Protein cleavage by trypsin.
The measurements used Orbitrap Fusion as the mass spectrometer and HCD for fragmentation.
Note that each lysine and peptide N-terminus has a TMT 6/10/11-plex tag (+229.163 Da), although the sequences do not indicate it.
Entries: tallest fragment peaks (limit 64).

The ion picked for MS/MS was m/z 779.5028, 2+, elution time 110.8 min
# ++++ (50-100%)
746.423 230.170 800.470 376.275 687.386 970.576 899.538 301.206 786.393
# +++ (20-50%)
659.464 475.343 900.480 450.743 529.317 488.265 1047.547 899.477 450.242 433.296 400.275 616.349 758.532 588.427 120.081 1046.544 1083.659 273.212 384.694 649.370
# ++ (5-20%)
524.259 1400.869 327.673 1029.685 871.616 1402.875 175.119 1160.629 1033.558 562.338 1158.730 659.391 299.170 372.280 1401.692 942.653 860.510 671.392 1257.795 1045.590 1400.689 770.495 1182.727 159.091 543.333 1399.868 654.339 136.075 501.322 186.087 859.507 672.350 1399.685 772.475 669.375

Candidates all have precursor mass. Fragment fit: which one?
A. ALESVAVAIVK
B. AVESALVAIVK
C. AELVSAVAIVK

B, which is AVESALVAIVK. Series b and y, matched ions: 13 for A, 20 for B and 13 for C.

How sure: confident
Fragment annotation: y1 376.28, y2 475.34, y3 588.43, y4 659.46, y5 758.53, y6 871.62, y7 942.65, y8 1029.69, y9 1158.73, y10 1257.80, b1 301.21, b2 400.28, b3 529.32, b4 616.35, b5 687.39, b6 800.47, b7 899.54, b8 970.58, b9 1083.66, b10 1182.73, b5-H2O 669.38, a1 273.21, a2 372.28, a3 501.32, a5 659.39, a6 772.48, prec-H2O++ 770.50, tag ion 230.17